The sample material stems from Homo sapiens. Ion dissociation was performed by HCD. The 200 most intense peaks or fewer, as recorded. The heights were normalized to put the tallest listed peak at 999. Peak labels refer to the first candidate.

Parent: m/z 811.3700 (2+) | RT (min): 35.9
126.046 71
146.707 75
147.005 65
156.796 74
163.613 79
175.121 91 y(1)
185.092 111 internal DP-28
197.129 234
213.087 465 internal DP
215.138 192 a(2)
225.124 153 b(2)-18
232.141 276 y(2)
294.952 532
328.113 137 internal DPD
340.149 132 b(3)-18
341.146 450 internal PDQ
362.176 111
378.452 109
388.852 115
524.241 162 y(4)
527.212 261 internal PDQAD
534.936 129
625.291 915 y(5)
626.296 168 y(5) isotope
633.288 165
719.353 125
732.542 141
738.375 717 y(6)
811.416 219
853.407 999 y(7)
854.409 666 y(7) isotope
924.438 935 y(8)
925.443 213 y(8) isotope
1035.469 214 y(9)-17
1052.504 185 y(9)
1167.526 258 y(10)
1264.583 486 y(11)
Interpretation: EIDPDQADITYEGR
Estimated confidence: 0.99
Alternative assignments: n/a
Monoisotopic mass: 1620.7267 Da | Matched intensity: 78% | Bond coverage: 10 of 13 | Organism: Homo sapiens | Residues whose order the peaks leave open: E1-D3, Y11-E12